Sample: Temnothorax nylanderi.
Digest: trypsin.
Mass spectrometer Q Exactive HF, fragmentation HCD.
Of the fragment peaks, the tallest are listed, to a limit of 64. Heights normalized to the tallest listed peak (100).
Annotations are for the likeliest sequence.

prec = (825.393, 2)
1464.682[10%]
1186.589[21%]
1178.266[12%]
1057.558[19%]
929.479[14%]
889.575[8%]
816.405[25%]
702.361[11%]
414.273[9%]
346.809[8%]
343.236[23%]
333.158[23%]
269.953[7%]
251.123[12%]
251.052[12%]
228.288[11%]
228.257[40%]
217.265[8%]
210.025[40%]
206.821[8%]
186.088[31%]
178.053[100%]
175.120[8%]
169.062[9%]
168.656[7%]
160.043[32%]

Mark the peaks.
y3 +PVK at 343.236, y4 +A at 414.273, y6 +QC(+57.02) at 702.361, y7 +N at 816.405, y8 +L at 929.479, y9 +Q at 1057.558, y10 +E at 1186.589, y12 +FM at 1464.682, b2 +GQ at 186.088, b3 +F at 333.158, b2-NH3 at 169.062

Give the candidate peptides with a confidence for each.
GQFMEQLNQC(+57.02)APVK
Confidence: 99%
Next best: -

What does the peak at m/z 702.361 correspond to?
m/z 702.361 is labelled y6, which refers to the last 6 residues (QCAPVK), charge 1+.

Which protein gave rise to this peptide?
Uncharacterized protein LOC112453881 (LOC112453881, A0A6J1PMV0, Temnothorax curvispinosus), residues 340 to 353; number of other genes with the same peptide: 1.